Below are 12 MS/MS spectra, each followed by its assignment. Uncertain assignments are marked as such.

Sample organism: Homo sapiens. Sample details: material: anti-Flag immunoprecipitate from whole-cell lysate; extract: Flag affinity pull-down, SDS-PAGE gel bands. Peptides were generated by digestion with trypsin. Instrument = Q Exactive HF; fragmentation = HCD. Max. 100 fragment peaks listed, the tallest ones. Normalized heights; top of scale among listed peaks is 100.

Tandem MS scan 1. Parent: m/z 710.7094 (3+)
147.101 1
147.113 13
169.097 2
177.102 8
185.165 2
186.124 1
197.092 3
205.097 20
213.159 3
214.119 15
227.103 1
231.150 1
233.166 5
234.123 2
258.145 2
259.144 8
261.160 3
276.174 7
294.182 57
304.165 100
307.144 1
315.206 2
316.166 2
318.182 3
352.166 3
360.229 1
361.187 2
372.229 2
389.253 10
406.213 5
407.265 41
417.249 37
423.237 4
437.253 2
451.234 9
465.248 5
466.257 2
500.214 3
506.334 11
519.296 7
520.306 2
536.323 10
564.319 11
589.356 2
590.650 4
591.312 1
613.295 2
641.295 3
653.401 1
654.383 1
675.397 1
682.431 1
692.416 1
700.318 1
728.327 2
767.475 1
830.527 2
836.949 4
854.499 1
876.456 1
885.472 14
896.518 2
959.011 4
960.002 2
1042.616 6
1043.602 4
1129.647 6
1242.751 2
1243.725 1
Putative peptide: VNFPEN[Ammonia-loss]GFLSPDKLSLLEK
Confidence: 70%
Neutral mass: 2129.106 Da
Peak labels: y1 at 147.113, a2 at 186.124, b2-NH3 at 197.092, b2 at 214.119, y2-H2O at 258.145, internal GFL at 318.182, b3 at 361.187, y5 at 589.356, y16^3+ at 590.650, internal PEN[Ammonia-loss]GFL at 641.295, internal PDKLSL at 654.383, y7 at 830.527, y15^2+ at 836.949, y16^2+ at 885.472, y17^2+ at 959.011, y9 at 1042.616, y10 at 1129.647

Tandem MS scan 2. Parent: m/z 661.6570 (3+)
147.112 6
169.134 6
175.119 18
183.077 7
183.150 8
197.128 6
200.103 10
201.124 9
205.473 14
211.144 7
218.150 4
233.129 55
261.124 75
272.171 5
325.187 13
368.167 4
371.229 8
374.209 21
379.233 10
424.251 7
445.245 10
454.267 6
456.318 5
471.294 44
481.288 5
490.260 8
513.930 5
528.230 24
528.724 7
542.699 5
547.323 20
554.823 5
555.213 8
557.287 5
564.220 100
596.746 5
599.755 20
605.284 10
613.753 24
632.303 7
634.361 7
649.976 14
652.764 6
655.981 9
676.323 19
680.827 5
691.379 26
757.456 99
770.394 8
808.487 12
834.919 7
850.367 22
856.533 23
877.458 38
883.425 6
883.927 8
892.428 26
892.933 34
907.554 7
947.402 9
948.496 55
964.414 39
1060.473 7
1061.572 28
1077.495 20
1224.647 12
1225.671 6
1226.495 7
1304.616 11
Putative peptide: AQDEAFALQDVPLSSVVR plus a calcium ion in place of two protons (+37.947 Da), site not determined
Confidence: 40%
Neutral mass: 1981.949 Da
Peak labels: y1 at 175.119, b2-NH3 at 183.077, b2 at 200.103, y7^2+ at 379.233, y5 at 547.323, p-NH3^3+ at 655.981, y7 at 757.456, y14^2+ at 770.394, y15^2+ at 834.919, y8 at 856.533, y16-H2O^2+ at 883.425, y16-NH3^2+ at 883.927, y16^2+ at 892.428, y16^2+ M+1 at 892.933, b11 at 1226.495

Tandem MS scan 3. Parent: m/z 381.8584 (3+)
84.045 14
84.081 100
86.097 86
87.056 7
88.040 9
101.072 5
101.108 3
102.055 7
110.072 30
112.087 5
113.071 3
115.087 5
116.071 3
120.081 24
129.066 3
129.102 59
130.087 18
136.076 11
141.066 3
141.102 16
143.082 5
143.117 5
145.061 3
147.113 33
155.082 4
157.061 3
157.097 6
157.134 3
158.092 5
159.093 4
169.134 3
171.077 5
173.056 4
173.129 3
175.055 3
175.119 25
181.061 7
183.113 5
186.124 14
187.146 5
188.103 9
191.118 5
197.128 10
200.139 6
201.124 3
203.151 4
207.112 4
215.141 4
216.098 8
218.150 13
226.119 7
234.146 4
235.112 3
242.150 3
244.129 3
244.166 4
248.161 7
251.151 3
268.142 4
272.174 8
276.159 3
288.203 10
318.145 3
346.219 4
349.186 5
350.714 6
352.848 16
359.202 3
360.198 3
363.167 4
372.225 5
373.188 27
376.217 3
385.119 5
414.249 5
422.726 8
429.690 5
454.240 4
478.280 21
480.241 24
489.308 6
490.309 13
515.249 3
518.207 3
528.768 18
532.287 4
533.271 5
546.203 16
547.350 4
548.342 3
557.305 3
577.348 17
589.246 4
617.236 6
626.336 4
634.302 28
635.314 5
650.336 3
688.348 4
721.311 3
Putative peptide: SPDRPEC[Propionamide]IR
Confidence: 70%
Neutral mass: 1142.553 Da
Peak labels: imm E-H2O at 84.045, imm L/I at 86.097, imm D at 88.040, imm E at 102.055, imm R-NH3 at 112.087, a2 at 157.097, y1-NH3 at 158.092, y1 at 175.119, y2 at 288.203, y8^3+ at 352.848, y6^2+ at 422.726, y7^2+ at 480.241, y8^2+ at 528.768, y5 at 688.348

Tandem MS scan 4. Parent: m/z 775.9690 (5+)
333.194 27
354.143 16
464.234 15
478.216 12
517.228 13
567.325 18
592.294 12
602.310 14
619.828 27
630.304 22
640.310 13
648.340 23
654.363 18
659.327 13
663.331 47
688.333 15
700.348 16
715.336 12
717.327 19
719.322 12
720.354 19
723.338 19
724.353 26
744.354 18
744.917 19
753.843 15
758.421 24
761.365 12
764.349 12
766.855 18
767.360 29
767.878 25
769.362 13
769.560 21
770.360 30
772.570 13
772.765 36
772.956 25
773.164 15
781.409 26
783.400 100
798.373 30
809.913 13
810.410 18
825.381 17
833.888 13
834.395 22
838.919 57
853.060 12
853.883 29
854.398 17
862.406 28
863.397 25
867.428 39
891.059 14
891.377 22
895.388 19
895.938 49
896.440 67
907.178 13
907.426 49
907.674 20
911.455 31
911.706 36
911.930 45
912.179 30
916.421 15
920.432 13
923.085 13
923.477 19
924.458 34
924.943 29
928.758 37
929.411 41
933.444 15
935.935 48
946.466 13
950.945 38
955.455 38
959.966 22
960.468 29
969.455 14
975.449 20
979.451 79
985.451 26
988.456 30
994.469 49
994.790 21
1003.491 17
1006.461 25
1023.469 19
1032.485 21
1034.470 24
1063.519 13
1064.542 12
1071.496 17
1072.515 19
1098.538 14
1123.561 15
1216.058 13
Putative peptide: VVRPDSELGERPPEDNQSFQYDH[Carbamidomethyl]EAFLGKEDSK
Confidence: 60%
Alternative assignments: VVRPDSELGERPPEDNQSFQYDHE[Carbamidomethyl]AFLGKEDSK [10%]
Localization is not certain.
Neutral mass: 3874.809 Da
Peak labels for the first candidate: y4 at 478.216, b5 at 567.325, b11^2+ at 619.828, b17^3+ at 640.310, b6 at 654.363, y11^2+ at 659.327, y6 at 663.331, p-NH3^5+ at 772.570, p-NH3^5+ M+1 at 772.765, b14^2+ at 781.409, b7 at 783.400, y13^2+ at 798.373, b15^2+ at 838.919, y14-NH3^2+ at 853.883, y14^2+ at 862.406, b16^2+ at 895.938, b16^2+ M+1 at 896.440, y8 at 923.477, y15^2+ at 935.935, b17^2+ at 959.966, b17^2+ M+1 at 960.468, y16^2+ at 979.451, b18-H2O^2+ at 994.469, b18^2+ at 1003.491, y17-H2O^2+ at 1034.470, b10-H2O at 1064.542, y10 at 1123.561

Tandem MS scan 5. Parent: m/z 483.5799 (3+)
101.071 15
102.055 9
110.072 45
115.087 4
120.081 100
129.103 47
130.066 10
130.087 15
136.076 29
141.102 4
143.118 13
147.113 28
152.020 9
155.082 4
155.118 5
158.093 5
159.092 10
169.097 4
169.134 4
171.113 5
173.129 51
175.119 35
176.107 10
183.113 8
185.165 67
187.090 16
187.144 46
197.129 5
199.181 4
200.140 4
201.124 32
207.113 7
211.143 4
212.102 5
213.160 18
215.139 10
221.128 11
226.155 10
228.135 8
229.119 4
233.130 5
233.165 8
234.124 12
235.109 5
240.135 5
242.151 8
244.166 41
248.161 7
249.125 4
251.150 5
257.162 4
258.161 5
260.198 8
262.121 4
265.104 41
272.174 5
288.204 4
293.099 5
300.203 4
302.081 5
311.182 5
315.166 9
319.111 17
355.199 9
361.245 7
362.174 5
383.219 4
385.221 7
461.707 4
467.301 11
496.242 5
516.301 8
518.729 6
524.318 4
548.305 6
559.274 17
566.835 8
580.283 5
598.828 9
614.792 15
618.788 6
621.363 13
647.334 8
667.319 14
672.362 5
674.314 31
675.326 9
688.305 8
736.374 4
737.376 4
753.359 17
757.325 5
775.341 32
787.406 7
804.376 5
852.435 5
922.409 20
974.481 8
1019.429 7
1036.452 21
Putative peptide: VLSLNFSEC[Propionamide]HTK
Confidence: 75%
Neutral mass: 1447.718 Da
Peak labels: imm E at 102.055, imm H at 110.072, imm F at 120.081, y1-H2O at 129.103, y1-NH3 at 130.087, y1 at 147.113, a2 at 185.165, b2 at 213.160, y2 at 248.161, internal SLN at 315.166, y3 at 385.221, y7^2+ at 461.707, y8^2+ at 518.729, y10^2+ at 618.788, y11^2+ at 675.326, y5 at 688.305, y6-H2O at 757.325, y6 at 775.341, y7 at 922.409, y8-NH3 at 1019.429, y8 at 1036.452

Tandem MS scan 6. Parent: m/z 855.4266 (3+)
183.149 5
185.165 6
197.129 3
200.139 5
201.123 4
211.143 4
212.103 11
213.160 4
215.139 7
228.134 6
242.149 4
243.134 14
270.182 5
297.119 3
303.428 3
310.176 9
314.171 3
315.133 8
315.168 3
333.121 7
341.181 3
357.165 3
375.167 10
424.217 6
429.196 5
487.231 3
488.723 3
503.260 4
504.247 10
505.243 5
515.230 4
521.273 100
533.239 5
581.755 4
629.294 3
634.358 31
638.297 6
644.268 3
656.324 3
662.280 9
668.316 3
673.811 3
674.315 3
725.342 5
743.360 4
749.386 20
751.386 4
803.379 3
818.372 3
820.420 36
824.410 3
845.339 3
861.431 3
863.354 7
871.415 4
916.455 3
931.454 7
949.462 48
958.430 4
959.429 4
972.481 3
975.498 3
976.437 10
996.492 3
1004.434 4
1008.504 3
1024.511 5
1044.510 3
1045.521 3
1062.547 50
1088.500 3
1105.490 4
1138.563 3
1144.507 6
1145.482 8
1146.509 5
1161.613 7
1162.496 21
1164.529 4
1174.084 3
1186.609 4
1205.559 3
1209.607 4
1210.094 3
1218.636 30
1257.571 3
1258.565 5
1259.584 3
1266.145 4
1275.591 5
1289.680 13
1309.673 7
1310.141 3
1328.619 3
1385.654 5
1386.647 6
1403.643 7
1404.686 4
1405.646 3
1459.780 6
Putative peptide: SAC[Propionamide]SLESNLEGLAGVLEADLPNYK
Confidence: 65%
Neutral mass: 2563.258 Da
Peak labels: internal LP-CO at 183.149, internal VL-CO at 185.165, internal NL-CO at 200.139, internal SL at 201.123, internal LP at 211.143, internal PN at 212.103, internal VL at 213.160, internal LE-CO at 215.139, internal NL at 228.134, internal GLA at 242.149, internal LE at 243.134, internal GVL at 270.182, y2 at 310.176, internal LEA at 314.171, internal SNL at 315.168, b3 at 333.121, internal C[Propionamide]SL at 375.167, y3 at 424.217, internal LEAD at 429.196, y4-H2O at 503.260, y4-NH3 at 504.247, a5 at 505.243, b5-H2O at 515.230, y4 at 521.273, b5 at 533.239, y5 at 634.358, b6-H2O at 644.268, b6 at 662.280, y6 at 749.386, y7 at 820.420, b8-H2O at 845.339, b8 at 863.354, y8-H2O at 931.454, y8 at 949.462, b9-H2O at 958.430, b9 at 976.437, y9-NH3 at 1045.521, y9 at 1062.547, b10 at 1105.490, b11-H2O at 1144.507, b11-NH3 at 1145.482, y10 at 1161.613, b11 at 1162.496, y11 at 1218.636, b12-H2O at 1257.571, b12-NH3 at 1258.565, b12 at 1275.591, y12 at 1289.680, b13-H2O at 1328.619, b14-H2O at 1385.654, b14-H2O M+1 at 1386.647, b14 at 1403.643, y14 at 1459.780

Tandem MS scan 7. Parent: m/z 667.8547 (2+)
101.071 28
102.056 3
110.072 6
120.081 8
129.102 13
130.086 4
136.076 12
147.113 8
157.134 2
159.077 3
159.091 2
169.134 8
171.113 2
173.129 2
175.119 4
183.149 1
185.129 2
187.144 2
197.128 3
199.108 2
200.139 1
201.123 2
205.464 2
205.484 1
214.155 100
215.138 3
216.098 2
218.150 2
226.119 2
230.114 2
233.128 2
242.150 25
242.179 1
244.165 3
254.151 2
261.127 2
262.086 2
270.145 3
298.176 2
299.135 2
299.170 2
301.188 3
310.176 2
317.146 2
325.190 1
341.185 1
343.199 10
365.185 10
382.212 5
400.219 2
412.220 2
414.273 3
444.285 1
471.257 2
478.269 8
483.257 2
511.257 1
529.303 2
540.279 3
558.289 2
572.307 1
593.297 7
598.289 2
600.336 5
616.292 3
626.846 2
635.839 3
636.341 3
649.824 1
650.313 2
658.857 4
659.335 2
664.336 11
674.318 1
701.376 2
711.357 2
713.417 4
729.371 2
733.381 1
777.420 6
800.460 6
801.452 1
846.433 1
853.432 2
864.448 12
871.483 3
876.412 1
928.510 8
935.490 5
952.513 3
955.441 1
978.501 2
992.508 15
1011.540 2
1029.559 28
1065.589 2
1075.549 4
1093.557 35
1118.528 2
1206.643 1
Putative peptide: [Carbamidomethyl]-AITGASLADIM[Oxidation]AK
Confidence: 80%
Neutral mass: 1333.695 Da
Peak labels: a1 at 101.071, y1-H2O at 129.102, y1-NH3 at 130.086, y1 at 147.113, internal LA-CO at 157.134, internal TG at 159.077, internal LA at 185.129, internal IT-CO at 187.144, internal IT-H2O at 197.128, y2-H2O at 200.139, y2-NH3 at 201.123, a2 at 214.155, internal IT at 215.138, internal GAS at 216.098, y2 at 218.150, internal TGA at 230.114, b2 at 242.150, internal IM[Oxidation] at 261.127, y3-CH4SO at 301.188, internal TGAS at 317.146, b3-H2O at 325.190, b3 at 343.199, y3 at 365.185, b4-H2O at 382.212, b4 at 400.219, y4-CH4SO at 414.273, b5 at 471.257, y4 at 478.269, b6-H2O at 540.279, b6 at 558.289, y5 at 593.297, y6-CH4SO at 600.336, p-NH3^2+ at 659.335, y6 at 664.336, y7-CH4SO at 713.417, y7 at 777.420, y8-H2O at 846.433, y8 at 864.448, y10-CH4SO at 928.510, y9 at 935.490, b10-H2O at 952.513, y10 at 992.508, y11-CH4SO at 1029.559, y11-H2O at 1075.549, y11 at 1093.557, y12 at 1206.643

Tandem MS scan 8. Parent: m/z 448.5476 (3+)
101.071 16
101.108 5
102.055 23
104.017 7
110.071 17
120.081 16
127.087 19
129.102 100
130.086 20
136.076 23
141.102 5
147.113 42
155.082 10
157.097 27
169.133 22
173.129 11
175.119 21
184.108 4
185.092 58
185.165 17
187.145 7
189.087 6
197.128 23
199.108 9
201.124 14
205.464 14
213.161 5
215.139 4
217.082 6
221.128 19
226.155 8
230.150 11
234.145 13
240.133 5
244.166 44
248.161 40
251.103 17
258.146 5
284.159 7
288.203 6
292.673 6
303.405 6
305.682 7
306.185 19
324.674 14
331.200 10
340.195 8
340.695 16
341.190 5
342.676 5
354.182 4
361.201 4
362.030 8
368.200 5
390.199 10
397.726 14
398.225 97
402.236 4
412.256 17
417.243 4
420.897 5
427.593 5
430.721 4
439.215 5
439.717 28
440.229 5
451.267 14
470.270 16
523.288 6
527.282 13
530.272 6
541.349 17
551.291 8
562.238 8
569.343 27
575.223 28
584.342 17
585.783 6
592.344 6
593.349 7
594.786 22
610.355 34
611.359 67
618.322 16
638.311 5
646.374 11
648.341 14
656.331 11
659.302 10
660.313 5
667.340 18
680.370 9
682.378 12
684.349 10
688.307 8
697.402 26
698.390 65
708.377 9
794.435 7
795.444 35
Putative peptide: C[Propionamide]RDELEGPEPK
Confidence: 35%
Neutral mass: 1342.621 Da
Peak labels: imm K at 101.108, imm E at 102.055, y1-H2O at 129.102, y1-NH3 at 130.086, y1 at 147.113, y2-H2O at 226.155, y2 at 244.166, y4 at 470.270, y5 at 527.282, b4 at 575.223, y6-H2O at 638.311, y6 at 656.331, a5 at 660.313, b5 at 688.307

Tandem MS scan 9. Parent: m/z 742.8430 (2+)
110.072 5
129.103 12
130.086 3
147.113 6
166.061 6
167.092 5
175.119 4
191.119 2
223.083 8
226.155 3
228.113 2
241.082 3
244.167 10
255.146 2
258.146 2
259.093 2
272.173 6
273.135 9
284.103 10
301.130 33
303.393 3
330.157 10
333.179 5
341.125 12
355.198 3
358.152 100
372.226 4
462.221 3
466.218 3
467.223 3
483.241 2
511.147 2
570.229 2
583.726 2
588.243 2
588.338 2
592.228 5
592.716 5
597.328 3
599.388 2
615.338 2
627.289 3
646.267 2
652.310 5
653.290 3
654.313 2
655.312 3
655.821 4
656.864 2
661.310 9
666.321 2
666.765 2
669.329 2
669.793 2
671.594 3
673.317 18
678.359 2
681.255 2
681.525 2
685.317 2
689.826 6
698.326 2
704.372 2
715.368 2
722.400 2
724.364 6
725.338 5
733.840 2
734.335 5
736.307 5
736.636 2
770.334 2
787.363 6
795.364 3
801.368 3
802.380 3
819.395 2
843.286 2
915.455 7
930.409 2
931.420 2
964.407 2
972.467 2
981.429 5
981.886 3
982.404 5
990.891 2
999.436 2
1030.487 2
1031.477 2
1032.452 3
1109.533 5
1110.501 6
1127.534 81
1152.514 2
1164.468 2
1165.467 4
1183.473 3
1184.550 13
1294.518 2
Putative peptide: YH[Carbamidomethyl]PDKNPNEGEK
Confidence: 75%
Neutral mass: 1483.671 Da
Peak labels: imm H at 110.072, y1-H2O at 129.103, y1-NH3 at 130.086, y1 at 147.113, y2-H2O at 258.146, a2 at 330.157, y3 at 333.179, b2 at 358.152, y4 at 462.221, b4 at 570.229, y11-H2O^2+ at 652.310, y6-H2O at 655.312, y11^2+ at 661.310, internal PDKNPN at 666.321, b11^2+ at 669.793, y6 at 673.317, b5 at 698.326, p-H2O^2+ at 733.840, p-NH3^2+ at 734.335, y7-NH3 at 770.334, y7 at 787.363, y8 at 915.455, y9 at 1030.487, y10-H2O at 1109.533, y10-NH3 at 1110.501, y10 at 1127.534, b9 at 1152.514

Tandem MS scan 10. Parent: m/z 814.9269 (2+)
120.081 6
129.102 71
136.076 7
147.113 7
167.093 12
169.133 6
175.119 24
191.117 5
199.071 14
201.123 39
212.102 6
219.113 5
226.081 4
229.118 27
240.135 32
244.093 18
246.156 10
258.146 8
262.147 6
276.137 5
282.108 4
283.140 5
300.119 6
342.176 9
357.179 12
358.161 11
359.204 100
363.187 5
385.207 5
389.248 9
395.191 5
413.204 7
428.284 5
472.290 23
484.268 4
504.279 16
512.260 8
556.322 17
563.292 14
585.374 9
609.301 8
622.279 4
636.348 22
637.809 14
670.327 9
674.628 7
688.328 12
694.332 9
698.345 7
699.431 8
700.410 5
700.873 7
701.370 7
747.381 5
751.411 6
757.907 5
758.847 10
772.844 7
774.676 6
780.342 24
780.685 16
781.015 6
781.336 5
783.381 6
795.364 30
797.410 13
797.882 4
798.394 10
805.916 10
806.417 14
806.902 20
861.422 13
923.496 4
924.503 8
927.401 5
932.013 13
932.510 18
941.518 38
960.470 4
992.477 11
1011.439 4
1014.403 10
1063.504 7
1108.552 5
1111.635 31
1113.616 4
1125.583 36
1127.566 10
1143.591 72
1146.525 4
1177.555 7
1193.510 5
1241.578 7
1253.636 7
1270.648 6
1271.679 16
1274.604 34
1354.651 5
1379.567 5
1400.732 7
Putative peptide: DLEKW[Oxidation]QNNLLPSR
Confidence: 90%
Neutral mass: 1627.839 Da
Peak labels: y1 at 175.119, a2 at 201.123, b2 at 229.118, internal EK-H2O at 240.135, internal EK at 258.146, y2 at 262.147, y3-NH3 at 342.176, b3 at 358.161, y3 at 359.204, y4 at 472.290, y9-H2O^2+ at 563.292, y5 at 585.374, y10^2+ at 636.348, b5-H2O at 670.327, b5 at 688.328, y11^2+ at 700.873, y11^2+ M+1 at 701.370, p-H2O^2+ at 805.916, p-NH3^2+ at 806.417, y8-H2O at 923.496, y8-NH3 at 924.503, y8 at 941.518, y9-H2O at 1125.583, y9 at 1143.591, b10 at 1270.648, y10 at 1271.679, y11 at 1400.732

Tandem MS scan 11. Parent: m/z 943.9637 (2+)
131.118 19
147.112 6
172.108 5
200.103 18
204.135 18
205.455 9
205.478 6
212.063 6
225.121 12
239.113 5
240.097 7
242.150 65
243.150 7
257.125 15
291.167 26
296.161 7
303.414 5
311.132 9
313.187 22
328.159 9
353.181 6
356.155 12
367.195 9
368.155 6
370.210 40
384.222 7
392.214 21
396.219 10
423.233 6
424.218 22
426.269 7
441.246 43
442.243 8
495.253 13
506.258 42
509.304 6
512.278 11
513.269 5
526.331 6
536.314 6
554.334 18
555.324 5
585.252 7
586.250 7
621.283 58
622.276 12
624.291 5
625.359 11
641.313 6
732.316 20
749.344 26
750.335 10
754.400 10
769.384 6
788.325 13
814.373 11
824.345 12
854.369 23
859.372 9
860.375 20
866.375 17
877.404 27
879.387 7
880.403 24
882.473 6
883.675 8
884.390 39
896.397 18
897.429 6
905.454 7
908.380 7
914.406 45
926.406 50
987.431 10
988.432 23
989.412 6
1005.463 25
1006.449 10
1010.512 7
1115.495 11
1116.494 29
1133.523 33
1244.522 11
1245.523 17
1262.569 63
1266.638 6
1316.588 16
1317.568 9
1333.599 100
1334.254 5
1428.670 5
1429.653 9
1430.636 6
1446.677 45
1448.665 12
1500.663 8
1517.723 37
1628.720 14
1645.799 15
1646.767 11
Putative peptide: LQQALAEQQQQN[Deamidated]NTSGK
Confidence: 95%
Neutral mass: 1885.913 Da
Peak labels: y1 at 147.112, internal QA-CO at 172.108, internal QA at 200.103, y2 at 204.135, b2-NH3 at 225.121, b2 at 242.150, internal QQ at 257.125, y3 at 291.167, internal QAL at 313.187, b3-NH3 at 353.181, b3 at 370.210, internal QALA at 384.222, y4 at 392.214, b4-H2O at 423.233, b4-NH3 at 424.218, b4 at 441.246, y5 at 506.258, b5-H2O at 536.314, b5 at 554.334, y6 at 621.283, b6 at 625.359, y7-NH3 at 732.316, y7 at 749.344, b7 at 754.400, y8-NH3 at 860.375, y8 at 877.404, b8 at 882.473, y9-NH3 at 988.432, y9 at 1005.463, y10-H2O at 1115.495, y10-NH3 at 1116.494, y10 at 1133.523, y11-NH3 at 1245.523, y11 at 1262.569, b11 at 1266.638, y12-NH3 at 1316.588, y12 at 1333.599, y13-H2O at 1428.670, y13-NH3 at 1429.653, y13 at 1446.677, y14 at 1517.723, y15 at 1645.799

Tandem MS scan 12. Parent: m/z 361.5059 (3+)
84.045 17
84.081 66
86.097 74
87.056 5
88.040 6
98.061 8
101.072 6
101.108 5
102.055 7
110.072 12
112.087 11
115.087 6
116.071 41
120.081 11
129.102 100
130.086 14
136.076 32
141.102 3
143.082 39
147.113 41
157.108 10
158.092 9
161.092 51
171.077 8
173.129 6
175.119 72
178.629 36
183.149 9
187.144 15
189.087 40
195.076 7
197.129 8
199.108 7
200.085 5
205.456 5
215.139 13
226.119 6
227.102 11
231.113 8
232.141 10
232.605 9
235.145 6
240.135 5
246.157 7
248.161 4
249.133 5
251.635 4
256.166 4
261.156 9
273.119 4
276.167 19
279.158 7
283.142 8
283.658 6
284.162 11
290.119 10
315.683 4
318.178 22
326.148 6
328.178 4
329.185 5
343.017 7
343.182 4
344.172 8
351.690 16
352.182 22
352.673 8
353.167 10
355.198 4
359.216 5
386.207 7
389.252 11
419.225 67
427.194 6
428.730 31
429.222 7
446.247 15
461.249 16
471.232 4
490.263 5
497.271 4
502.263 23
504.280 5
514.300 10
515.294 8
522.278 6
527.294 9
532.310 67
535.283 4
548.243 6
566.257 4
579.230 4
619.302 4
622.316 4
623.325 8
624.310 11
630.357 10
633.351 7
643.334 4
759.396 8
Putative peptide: RRC[Trioxidation]DDLTR
Confidence: 70%
Neutral mass: 1081.496 Da
Peak labels: imm L/I at 86.097, imm D at 88.040, imm R-NH3 at 112.087, b2^2+ at 157.108, y1-NH3 at 158.092, y1 at 175.119, b3^2+ at 232.605, y2 at 276.167, b4^2+ at 290.119, y3 at 389.252, y4 at 504.280, b4 at 579.230, y5 at 619.302